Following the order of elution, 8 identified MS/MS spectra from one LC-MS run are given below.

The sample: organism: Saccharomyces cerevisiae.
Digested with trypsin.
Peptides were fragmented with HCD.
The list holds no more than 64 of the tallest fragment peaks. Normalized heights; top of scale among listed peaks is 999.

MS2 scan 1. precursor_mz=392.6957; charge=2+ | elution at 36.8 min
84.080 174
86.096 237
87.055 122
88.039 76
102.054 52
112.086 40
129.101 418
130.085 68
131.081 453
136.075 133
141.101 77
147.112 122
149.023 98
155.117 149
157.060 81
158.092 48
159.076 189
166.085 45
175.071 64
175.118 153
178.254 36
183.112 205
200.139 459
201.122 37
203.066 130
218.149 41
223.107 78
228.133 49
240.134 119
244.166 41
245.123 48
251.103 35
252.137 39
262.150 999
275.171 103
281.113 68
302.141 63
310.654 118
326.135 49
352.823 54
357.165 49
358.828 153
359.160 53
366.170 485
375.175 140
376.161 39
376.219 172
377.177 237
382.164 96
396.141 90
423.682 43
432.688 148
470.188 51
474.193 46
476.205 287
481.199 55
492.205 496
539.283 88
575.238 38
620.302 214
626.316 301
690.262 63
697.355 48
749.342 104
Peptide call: SASYTGAK
Match confidence: very high
Modifications: none
Explained intensity: 36%
Cleavages seen: 7 of 7
Identified fragments:
imm. K-NH3 84.080
y_1-H2O 129.101
y_1-NH3 130.085
a_2 131.081
imm. Y 136.075
y_1 147.112
b_2 159.076
y_2-H2O 200.139
y_2-NH3 201.122
y_2 218.149
y_3 275.171
y_4 376.219
b_5-H2O 492.205
y_5 539.283
y_6 626.316
y_7 697.355

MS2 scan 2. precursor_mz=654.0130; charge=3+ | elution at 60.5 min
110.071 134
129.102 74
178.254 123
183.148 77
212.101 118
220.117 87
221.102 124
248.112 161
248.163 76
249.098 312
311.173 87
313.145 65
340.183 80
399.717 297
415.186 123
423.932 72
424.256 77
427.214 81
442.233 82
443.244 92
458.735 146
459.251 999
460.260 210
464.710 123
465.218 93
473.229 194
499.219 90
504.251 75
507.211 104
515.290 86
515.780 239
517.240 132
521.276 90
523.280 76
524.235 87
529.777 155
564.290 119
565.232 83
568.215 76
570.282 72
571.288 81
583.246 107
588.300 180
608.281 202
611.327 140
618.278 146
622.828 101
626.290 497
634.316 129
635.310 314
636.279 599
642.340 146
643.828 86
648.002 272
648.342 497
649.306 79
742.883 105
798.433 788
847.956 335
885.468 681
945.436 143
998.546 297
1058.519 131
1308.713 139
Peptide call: QHGSNKPNVLSPIEPNTK
Match confidence: high
Modifications: none
Explained intensity: 59%
Cleavages seen: 9 of 17
Identified fragments:
imm. H 110.071
y_1-H2O 129.102
int PN 212.101
b_2-H2O 248.112
y_2 248.163
b_2-NH3 249.098
int PNV 311.173
int PIE 340.183
y_7^2+ 399.717
int PNVL 424.256
int SPIE 427.214
y_4-NH3 442.233
y_8^2+ 443.244
y_4 459.251
b_9-NH3^2+ 473.229
b_10-NH3^2+ 529.777
y_5-H2O 570.282
y_5 588.300
y_17^3+ 611.327
b_6-H2O 634.316
prec-H2O^3+ 648.002
prec-NH3^3+ 648.342
b_14-NH3^2+ 742.883
y_7 798.433
y_16^2+ 847.956
y_8 885.468
b_9-NH3 945.436
y_9 998.546
b_10-NH3 1058.519
y_12 1308.713

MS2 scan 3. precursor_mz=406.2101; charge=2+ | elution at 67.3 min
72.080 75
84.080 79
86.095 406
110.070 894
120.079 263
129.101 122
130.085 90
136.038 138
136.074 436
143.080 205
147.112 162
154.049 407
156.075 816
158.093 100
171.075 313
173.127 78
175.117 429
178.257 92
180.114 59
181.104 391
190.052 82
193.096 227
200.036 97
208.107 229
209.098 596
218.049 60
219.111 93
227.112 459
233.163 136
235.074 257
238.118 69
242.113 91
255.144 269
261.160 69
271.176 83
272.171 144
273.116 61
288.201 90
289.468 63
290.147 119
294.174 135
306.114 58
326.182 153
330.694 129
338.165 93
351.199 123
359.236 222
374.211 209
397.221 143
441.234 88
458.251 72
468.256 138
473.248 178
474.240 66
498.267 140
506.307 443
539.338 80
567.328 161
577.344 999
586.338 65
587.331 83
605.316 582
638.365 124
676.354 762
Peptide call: SM(ox)AFALR
Match confidence: very high
Modifications: oxidation on M2
Explained intensity: 29%
Cleavages seen: 5 of 6
Identified fragments:
imm. L/I 86.095
imm. F 120.079
y_1-NH3 158.093
b_2-CH4SO 171.075
y_1 175.117
b_2 235.074
b_3-CH4SO 242.113
y_2-NH3 271.176
y_2 288.201
int AFA 290.147
b_3 306.114
y_3 359.236
prec-CH4SO^2+ 374.211
y_4 506.307
y_5 577.344

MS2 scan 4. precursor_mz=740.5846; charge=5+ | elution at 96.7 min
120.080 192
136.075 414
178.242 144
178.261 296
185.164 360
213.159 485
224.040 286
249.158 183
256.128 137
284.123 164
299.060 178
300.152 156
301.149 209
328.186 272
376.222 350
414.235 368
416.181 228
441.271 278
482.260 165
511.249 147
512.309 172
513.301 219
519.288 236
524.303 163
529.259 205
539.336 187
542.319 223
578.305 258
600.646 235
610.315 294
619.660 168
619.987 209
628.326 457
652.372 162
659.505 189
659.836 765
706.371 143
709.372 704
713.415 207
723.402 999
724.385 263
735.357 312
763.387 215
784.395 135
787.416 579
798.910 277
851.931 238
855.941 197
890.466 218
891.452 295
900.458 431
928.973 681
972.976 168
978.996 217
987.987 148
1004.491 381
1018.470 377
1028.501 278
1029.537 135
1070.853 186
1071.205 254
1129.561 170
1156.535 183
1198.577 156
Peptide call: VLYLGAASGTSVSHVSDVVGPEGVVYAVEFSHRPGR
Match confidence: high
Modifications: none
Explained intensity: 41%
Cleavages seen: 11 of 35
Identified fragments:
imm. F 120.080
imm. Y 136.075
a_2 185.164
b_2 213.159
int GPE 284.123
int AVE 300.152
b_3 376.222
int PEGVV 482.260
y_10^2+ 578.305
y_16^3+ 600.646
y_17^3+ 619.660
y_11^2+ 659.836
y_6 709.372
y_14^2+ 787.416
y_15^2+ 851.931
y_16-H2O^2+ 891.452
y_16^2+ 900.458
y_17^2+ 928.973
y_29^3+ 1004.491
y_32^3+ 1070.853

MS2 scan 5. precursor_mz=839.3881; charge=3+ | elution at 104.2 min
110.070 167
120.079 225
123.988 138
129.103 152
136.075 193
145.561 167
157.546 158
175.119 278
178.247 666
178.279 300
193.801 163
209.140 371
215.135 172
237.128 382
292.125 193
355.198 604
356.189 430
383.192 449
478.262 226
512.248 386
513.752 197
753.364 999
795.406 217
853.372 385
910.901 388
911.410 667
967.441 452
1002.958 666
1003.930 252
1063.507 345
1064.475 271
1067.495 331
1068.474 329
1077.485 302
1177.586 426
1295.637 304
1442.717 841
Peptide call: (pyro)-QTGLEALDYDIHNYFPQHSER
Match confidence: high
Modifications: cyclisation to pyroglutamate on the N-terminus
Explained intensity: 44%
Cleavages seen: 7 of 20
Identified fragments:
imm. H 110.070
imm. F 120.079
imm. Y 136.075
y_1 175.119
a_4 355.198
b_4 383.192
y_6 753.364
y_14^2+ 910.901
y_14^2+ iso1 911.410
y_15^2+ 967.441
y_16^2+ 1002.958
y_8 1063.507
y_17^2+ 1067.495

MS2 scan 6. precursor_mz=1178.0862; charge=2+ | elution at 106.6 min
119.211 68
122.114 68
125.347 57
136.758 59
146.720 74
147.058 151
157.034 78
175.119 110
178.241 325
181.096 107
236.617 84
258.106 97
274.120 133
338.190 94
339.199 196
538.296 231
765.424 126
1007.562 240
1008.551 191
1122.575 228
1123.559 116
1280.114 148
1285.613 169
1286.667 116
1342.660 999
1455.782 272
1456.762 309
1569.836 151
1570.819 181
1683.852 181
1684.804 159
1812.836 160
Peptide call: GLVC[+71.0371]VENNIGYDLENLSLYR
Match confidence: high
Identified fragments:
y_1 175.119
y_4 538.296
y_6 765.424
y_9 1122.575
y_11 1342.660

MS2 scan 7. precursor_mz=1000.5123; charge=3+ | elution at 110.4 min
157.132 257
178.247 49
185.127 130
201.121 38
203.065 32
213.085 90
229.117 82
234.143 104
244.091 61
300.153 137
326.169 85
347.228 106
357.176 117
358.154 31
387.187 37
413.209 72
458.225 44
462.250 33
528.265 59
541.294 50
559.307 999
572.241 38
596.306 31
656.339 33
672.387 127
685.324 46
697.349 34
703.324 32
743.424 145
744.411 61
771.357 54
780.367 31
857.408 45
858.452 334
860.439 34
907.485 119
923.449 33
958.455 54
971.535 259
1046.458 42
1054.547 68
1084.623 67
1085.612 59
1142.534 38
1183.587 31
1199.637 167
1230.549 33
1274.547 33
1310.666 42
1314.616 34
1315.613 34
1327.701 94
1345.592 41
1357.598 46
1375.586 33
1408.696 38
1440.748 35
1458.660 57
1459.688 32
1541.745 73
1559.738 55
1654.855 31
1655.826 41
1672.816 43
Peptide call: AIDSSQTAGYHVDLTIQDLLDAIPDISK
Match confidence: very high
Modifications: none
Explained intensity: 77%
Cleavages seen: 19 of 27
Identified fragments:
a_2 157.132
b_2 185.127
int IS 201.121
int DS 203.065
int PD 213.085
int ID 229.117
y_2 234.143
int QD 244.091
b_3 300.153
int IPD 326.169
y_3 347.228
int IQD 357.176
b_4 387.187
int TIQD 458.225
y_4 462.250
y_5-H2O 541.294
y_5 559.307
y_6 672.387
b_7-H2O 685.324
b_7 703.324
y_7 743.424
b_15-H2O^2+ 771.357
b_15^2+ 780.367
y_8 858.452
b_18^2+ 958.455
y_9 971.535
y_10 1084.623
y_11 1199.637
b_12 1230.549
y_12-NH3 1310.666
y_12 1327.701
b_13 1345.592
b_14 1458.660
b_15-H2O 1541.745
b_15 1559.738
b_16 1672.816

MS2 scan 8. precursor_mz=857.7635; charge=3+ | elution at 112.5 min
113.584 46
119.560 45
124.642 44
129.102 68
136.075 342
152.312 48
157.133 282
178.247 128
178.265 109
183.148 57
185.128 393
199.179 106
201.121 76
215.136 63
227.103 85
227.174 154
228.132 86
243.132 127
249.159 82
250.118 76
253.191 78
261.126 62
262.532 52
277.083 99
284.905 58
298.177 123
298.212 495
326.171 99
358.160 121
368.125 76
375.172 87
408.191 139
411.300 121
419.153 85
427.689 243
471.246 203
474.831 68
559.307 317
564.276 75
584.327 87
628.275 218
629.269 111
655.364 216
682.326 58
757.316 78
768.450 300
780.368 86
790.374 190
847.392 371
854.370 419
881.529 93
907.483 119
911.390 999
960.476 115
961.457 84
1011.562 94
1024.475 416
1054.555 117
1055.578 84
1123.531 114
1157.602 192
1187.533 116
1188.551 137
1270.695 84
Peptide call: AILLEDIIEM(ox)LNYLGPEGYM(ox)NK
Match confidence: very high
Modifications: oxidation on M10 and oxidation on M20
Explained intensity: 72%
Cleavages seen: 15 of 21
Identified fragments:
y_1-H2O 129.102
imm. Y 136.075
a_2 157.133
b_2 185.128
int IL-CO 199.179
int LE-CO 215.136
int PE 227.103
int IL 227.174
int LN 228.132
int LE 243.132
int M(ox)L 261.126
int EM(ox) 277.083
b_3 298.212
int LED 358.160
int GYM(ox) 368.125
y_3 408.191
b_4 411.300
y_7^2+ 427.689
int LLED 471.246
y_5-CH4SO 564.276
y_5 628.275
b_6 655.364
y_6 757.316
b_7 768.450
y_7-CH4SO 790.374
y_8-CH4SO 847.392
y_7 854.370
b_8 881.529
y_8 911.390
y_9-CH4SO 960.476
y_9 1024.475
b_10 1157.602
y_10 1187.533
b_11 1270.695